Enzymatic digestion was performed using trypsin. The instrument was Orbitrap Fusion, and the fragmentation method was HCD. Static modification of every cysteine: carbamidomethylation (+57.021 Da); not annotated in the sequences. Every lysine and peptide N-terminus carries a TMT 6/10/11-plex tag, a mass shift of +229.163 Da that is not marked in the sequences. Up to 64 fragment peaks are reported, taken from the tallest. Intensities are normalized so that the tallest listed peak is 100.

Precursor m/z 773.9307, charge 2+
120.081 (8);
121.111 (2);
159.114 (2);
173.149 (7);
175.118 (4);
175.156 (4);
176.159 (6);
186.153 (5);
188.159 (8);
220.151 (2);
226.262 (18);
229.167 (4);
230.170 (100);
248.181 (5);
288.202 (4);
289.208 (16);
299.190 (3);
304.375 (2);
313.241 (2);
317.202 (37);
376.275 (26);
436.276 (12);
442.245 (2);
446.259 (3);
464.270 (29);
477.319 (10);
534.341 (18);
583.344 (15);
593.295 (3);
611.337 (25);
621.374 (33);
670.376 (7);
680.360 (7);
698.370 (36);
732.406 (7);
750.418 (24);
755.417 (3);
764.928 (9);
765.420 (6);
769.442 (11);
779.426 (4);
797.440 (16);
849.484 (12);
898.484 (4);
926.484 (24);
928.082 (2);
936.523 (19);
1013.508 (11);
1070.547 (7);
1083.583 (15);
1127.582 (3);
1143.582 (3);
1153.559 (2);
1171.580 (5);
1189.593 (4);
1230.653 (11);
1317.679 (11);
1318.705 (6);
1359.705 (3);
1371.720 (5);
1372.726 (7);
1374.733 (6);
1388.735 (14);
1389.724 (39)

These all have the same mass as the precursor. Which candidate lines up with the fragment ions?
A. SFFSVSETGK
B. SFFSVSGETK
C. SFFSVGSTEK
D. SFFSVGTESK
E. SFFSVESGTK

Option E, SFFSVESGTK. Series b and y, matched ions: 14 for A, 14 for B, 12 for C, 12 for D and 18 for E.

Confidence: 0.99
Ions assigned: 376.275 is y1; 477.319 is y2; 534.341 is y3; 621.374 is y4; 750.418 is y5; 849.484 is y6; 936.523 is y7; 1083.583 is y8; 1230.653 is y9; 317.202 is b1; 464.270 is b2; 611.337 is b3; 698.370 is b4; 797.440 is b5; 926.484 is b6; 1013.508 is b7; 1070.547 is b8; 1171.580 is b9; 732.406 is y5-H2O; 446.259 is b2-H2O; 680.360 is b4-H2O; 779.426 is b5-H2O; 1153.559 is b9-H2O; 289.208 is a1; 436.276 is a2; 583.344 is a3; 670.376 is a4; 769.442 is a5; 898.484 is a6; 1143.582 is a9; 764.928 is prec-H2O 2+; 765.420 is prec-NH3 2+; 120.081 is imm F; 230.170 is cleaved tag